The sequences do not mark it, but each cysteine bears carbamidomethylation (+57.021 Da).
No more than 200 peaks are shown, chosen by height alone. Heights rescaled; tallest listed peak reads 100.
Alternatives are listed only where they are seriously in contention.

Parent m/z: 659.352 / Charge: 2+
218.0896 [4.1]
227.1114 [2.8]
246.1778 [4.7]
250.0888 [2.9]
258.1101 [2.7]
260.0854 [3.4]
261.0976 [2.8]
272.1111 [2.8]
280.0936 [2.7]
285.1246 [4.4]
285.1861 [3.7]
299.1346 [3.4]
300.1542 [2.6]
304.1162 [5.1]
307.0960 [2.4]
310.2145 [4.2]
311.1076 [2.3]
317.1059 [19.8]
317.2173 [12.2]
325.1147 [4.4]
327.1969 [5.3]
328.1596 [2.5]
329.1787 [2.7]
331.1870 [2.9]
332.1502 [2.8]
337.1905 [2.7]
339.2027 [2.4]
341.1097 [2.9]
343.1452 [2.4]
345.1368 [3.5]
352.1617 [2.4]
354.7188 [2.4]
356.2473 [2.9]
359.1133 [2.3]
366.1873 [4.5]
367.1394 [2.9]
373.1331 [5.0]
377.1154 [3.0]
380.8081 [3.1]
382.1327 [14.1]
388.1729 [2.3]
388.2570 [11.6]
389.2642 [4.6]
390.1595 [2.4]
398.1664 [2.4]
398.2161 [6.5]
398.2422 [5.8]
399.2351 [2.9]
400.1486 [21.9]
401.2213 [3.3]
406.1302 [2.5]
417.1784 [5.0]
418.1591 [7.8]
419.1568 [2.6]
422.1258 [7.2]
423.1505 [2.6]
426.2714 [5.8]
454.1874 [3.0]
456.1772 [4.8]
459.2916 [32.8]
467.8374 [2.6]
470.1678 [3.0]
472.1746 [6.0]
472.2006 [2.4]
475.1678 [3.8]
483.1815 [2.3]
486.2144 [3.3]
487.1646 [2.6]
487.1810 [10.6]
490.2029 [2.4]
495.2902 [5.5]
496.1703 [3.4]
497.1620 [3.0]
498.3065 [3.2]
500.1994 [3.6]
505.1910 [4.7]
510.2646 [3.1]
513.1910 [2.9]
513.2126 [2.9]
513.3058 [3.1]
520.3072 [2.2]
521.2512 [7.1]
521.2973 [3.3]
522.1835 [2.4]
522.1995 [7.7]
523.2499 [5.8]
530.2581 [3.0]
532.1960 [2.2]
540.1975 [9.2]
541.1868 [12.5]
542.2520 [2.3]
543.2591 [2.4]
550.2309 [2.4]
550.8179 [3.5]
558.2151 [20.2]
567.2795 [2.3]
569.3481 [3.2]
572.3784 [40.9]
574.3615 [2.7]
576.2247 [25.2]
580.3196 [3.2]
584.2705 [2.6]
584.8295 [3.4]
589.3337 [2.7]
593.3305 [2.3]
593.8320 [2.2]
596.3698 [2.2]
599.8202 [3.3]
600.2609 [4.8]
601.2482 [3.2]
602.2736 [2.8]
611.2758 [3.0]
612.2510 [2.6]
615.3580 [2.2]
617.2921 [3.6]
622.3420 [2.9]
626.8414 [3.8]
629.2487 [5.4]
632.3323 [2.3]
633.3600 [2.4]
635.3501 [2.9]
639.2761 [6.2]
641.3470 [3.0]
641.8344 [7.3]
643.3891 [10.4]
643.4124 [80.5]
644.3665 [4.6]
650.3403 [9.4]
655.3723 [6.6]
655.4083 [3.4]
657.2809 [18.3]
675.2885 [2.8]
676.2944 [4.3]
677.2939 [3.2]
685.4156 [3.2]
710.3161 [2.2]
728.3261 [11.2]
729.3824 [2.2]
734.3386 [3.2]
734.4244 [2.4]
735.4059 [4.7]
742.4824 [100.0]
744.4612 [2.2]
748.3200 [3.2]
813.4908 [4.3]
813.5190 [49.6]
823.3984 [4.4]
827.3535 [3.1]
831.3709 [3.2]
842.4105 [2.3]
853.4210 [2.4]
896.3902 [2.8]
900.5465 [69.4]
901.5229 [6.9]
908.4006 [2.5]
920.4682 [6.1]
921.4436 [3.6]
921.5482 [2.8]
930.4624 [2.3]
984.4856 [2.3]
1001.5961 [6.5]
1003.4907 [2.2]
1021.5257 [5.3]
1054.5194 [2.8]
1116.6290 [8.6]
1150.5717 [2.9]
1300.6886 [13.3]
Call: GGSDTSAVAIAAAVK
Confidence in the match: 99%
PTMs: none
Explained intensity: 53%
Bond coverage: 11 of 14
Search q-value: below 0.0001
Protein match: Aspartokinase (CCNA_00886, A0A0H3C6R1)
Organism: Caulobacter vibrioides
Observed mass: 1316.689 Da
Fragment matches:
- y2 +VK, 246.1778
- y3 +A, 317.2173
- y4 +A, 388.2570
- y5 +A, 459.2916
- y6 +I, 572.3784
- y7 +A, 643.4124
- y8 +V, 742.4824
- y9 +A, 813.5190
- y10 +S, 900.5465
- y11 +T, 1001.5961
- y12 +D, 1116.6290
- b4, 317.1059
- b5 +T, 418.1591
- b6 +S, 505.1910
- b7 +A, 576.2247
- b8 +V, 675.2885
- b11 +AIA, 930.4624
- y13-H2O++, 593.3305
- b5-H2O, 400.1486
- b6-H2O, 487.1810
- b7-H2O, 558.2151
- b8-H2O, 657.2809
- b9-H2O, 728.3261
- b13-H2O, 1054.5194
- a5, 390.1595
- parent-H2O++, 650.3403
- int(GSD), 260.0854
- int(SAVA), 329.1787
- y4 13C, 389.2642
- y13-H2O++ 13C, 593.8320

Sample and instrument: The sample was prepared from Caulobacter vibrioides NA1000. Digestion: trypsin. Instrument for these spectra: timsTOF Pro.